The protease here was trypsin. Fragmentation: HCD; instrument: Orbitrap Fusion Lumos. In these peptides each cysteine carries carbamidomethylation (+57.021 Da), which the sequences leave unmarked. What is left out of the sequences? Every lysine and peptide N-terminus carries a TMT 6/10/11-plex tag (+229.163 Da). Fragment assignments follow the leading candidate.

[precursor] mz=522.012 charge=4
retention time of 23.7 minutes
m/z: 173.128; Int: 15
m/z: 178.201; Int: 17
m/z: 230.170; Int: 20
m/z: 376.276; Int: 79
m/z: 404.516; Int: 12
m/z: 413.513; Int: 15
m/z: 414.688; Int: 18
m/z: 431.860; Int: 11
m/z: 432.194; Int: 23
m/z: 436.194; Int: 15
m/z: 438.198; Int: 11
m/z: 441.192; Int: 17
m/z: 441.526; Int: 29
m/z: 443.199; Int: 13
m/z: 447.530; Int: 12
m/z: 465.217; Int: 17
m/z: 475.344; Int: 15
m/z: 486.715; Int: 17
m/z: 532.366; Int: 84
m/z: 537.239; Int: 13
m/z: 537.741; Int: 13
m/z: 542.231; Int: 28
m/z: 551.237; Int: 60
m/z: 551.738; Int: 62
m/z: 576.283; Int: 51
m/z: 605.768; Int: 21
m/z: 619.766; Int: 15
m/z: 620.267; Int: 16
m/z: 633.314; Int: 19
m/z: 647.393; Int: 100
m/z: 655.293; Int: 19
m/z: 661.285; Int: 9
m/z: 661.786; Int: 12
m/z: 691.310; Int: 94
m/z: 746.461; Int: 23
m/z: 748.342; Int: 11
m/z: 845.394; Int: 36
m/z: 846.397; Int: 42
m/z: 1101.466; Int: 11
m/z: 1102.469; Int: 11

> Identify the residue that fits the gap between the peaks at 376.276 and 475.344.
They sit 99.068 apart, and that matches valine (V) (residue mass 99.068).

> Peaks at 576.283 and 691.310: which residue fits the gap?
The two peaks differ by 115.027; this matches aspartate (D), residue mass 115.027.

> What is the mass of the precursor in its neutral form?
2084.019 Da, found by subtracting 1.00728 from the m/z and multiplying the difference by 4.

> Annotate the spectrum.
y1+ = 376.276 | y2+ = 475.344 | y3+ = 532.366 | y4+ = 647.393 | y5+ = 746.461 | b4+ = 576.283 | b5+ = 691.310 | b6++ = 414.688 | b7++ = 443.199 | b8++ = 486.715 | b9+ = 1101.466 | b9++ = 551.237 | b10++ = 619.766 | b10+++ = 413.513 | b9-H2O++ = 542.231 | b11-H2O++ = 661.285 | whole tag = 230.170 | b9++ isotope = 551.738 | b10++ isotope = 620.267 | b11-H2O++ isotope = 661.786 | b9+ isotope = 1102.469

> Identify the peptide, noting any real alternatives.
  GSSDDHGSEHTVDGVK (99%)

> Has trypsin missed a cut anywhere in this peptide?
None were missed.

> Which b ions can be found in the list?
b4, b5, b6, b7, b8, b9 and b10.

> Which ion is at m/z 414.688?
Identity of m/z 414.688: b6++ - the first 6 residues (GSSDDH), charge 2+.